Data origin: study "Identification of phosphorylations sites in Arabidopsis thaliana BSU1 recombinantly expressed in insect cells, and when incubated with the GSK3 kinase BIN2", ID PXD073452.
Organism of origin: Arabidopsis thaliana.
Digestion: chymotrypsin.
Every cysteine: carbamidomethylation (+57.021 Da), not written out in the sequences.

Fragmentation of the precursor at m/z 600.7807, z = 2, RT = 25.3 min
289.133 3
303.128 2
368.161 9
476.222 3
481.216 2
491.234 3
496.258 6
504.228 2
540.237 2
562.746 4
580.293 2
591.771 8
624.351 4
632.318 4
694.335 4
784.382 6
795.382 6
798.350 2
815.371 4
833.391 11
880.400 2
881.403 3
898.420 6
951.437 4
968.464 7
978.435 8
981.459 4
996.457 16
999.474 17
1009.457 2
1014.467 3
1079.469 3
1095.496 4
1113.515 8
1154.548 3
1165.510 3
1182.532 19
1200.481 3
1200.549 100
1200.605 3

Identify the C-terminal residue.
Tryptophan, i.e. W.

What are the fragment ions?
368.161: y2 | 496.258: y3 | 624.351: y4 | 784.382: y5 | 898.420: y6 | 999.474: y7 | 1113.515: y8 | 303.128: b3 | 833.391: b7 | 996.457: b8 | 881.403: y6-17 | 981.459: y7-18 | 491.234: y7-18^2+ | 1095.496: y8-18 | 978.435: b8-18 | 968.464: a8 | 591.771: parent-18^2+ | 1200.549: parent | 580.293: internal CKKY

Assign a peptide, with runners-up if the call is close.
- SNTNCKKYW (confidence 99%)

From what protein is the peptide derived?
Chymotrypsinogen A (P00766, Bos taurus), residues 164 to 172.